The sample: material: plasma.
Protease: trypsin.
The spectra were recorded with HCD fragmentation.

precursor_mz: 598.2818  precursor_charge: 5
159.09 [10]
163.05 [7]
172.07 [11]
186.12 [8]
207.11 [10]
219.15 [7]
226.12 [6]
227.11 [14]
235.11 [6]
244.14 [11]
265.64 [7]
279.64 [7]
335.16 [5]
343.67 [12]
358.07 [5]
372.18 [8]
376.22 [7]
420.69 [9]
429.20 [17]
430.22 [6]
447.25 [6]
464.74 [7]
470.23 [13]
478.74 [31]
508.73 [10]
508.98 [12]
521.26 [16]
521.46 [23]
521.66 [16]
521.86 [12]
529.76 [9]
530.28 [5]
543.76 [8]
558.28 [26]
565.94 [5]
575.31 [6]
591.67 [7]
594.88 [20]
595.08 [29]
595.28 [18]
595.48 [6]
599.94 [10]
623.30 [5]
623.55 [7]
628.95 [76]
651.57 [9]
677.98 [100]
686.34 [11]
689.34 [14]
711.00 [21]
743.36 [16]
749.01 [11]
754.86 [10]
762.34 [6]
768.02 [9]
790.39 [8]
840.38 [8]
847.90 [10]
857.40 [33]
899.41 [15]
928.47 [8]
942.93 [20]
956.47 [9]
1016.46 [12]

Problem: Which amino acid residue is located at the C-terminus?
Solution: Residue: lysine (K).

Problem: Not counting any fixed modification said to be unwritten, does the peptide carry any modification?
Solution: No modification to report.

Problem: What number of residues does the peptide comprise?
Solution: Length: 25 residues.

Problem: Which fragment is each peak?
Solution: 376.22 [y3+ +TQK], 226.12 [y5+++ +HY], 790.39 [y6+ +N], 689.34 [y11++], 754.86 [y12++ +M], 847.90 [y14++ +SV], 899.41 [y15++ +C], 599.94 [y15+++], 942.93 [y16++ +S], 628.95 [y16+++], 1016.46 [y17++ +F], 677.98 [y17+++], 711.00 [y18+++ +V], 749.01 [y19+++ +N], 768.02 [y20+++ +G], 244.14 [b2+ +SR], 430.22 [b3+ +W], 558.28 [b4+ +Q], 279.64 [b4++], 686.34 [b5+ +Q], 343.67 [b5++], 743.36 [b6+ +G], 372.18 [b6++], 857.40 [b7+ +N], 429.20 [b7++], 956.47 [b8+ +V], 478.74 [b8++], 227.11 [b2-NH3+], 335.16 [b5-NH3++], 840.38 [b7-NH3+], 420.69 [b7-NH3++], 470.23 [b8-NH3++], 543.76 [b9-NH3++], 530.28 [a4+], 928.47 [a8+], 594.88 [parent-NH3^5], 172.07 [int(GN)], 207.11 [int(FS-CO)], 235.11 [int(FS)], 159.09 [imm W], 595.08 [parent-NH3^5 isotope], 595.28 [parent-NH3^5 2nd isotope], 595.48 [parent-NH3^5 3rd isotope]

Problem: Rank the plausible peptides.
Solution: SRWQQGNVFSCSVMHEALHNHYTQK (99%)